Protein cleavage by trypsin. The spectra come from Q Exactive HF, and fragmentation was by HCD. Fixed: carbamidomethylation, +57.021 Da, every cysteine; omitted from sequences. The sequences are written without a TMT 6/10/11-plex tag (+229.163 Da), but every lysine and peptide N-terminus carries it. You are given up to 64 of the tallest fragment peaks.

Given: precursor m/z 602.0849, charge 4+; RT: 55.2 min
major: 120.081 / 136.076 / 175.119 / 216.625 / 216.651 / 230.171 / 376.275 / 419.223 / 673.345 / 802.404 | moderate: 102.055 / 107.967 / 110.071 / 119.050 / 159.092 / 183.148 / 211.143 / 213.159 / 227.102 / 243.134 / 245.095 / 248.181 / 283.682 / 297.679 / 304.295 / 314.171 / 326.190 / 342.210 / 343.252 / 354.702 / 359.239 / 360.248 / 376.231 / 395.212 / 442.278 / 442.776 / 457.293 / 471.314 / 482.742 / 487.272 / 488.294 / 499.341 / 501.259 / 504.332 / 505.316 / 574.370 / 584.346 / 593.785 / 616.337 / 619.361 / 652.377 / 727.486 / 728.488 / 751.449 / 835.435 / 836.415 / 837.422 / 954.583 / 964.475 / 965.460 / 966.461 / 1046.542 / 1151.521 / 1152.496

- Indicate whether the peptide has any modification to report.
  None to report.

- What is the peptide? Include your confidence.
  DAAWYQLLVAPLSEDQK (0.99)

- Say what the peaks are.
  102.055 E immonium
136.076 Y immonium
159.092 W immonium
230.171 cleaved tag
376.275 y1
487.272 b3
504.332 y2
619.361 y3
673.345 b4
835.435 y5
836.415 b5
964.475 b6

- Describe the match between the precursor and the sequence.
  The error is +2.5 ppm relative to the theoretical m/z of 602.0834.